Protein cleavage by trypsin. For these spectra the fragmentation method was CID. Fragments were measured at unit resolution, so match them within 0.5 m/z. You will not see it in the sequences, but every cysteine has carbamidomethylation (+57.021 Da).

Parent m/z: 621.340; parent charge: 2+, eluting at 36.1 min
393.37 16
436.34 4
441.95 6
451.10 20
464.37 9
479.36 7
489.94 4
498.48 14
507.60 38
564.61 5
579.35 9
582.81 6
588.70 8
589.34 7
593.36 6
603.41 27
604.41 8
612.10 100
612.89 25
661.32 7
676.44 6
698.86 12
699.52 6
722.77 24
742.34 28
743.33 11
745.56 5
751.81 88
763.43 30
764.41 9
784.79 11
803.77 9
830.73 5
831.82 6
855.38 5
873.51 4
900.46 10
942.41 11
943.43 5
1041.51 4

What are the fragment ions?
precursor-18^2	612.10
y9^2	507.60
y7	763.43
y8^2 or a4	451.10
y8	900.46
y7 iso1	764.41
b4	479.36
y6	676.44
y7-18	745.56

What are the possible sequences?
- LDLHSTIESVK | secure, 99%

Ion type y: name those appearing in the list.
y6, y7, y8 and y9.

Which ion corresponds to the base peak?
mz=612.10; ion=precursor-18^2; description=the whole peptide after loss of water